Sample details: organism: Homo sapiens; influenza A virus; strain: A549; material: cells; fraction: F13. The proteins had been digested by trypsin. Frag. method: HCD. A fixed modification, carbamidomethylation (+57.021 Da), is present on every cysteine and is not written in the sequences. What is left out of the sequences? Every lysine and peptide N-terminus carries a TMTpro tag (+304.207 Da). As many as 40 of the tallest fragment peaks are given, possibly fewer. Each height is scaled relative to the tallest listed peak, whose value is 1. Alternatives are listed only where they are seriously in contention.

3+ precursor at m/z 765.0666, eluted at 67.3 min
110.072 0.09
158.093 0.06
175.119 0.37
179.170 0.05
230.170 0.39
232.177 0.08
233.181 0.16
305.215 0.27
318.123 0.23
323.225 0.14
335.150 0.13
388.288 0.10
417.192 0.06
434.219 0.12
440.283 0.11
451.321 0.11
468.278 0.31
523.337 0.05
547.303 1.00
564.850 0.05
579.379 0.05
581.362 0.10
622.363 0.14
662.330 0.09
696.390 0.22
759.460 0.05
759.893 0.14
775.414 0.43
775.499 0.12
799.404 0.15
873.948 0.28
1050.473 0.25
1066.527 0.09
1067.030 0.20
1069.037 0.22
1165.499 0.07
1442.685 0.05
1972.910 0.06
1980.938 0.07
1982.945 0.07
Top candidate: YIDKDCDLDIVCR
P(correct): 99%
Modified residues: only the fixed ones; Elemental formula: C86[13C]14H163N21[15N]4O31S2; Calculated monoisotopic mass: 2292.1739 Da; Mass error: +1.8 ppm; Matched intensity: 68%; Cleavages seen: 11 of 12; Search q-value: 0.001; From protein: Aldehyde dehydrogenase family 3 member A2 (ALDH3A2, P51648); Protein positions: 215-227; Neutral mass: 2292.178 Da; Residues the ladder does not order: C6-D7
Fragment annotation: 175.119 [y1+], 335.150 [y2+], 434.219 [y3+], 547.303 [y4+], 662.330 [y5+], 775.414 [y6+], 1050.473 [y8+], 1165.499 [y9+], 799.404 [y10++], 468.278 [b1+], 581.362 [b2+], 696.390 [b3+], 564.850 [b4++], 622.363 [b5++], 759.893 [b7++], 873.948 [b9++], 158.093 [y1-NH3+], 318.123 [y2-NH3+], 417.192 [y3-NH3+], 440.283 [a1+], 305.215 [tag ion]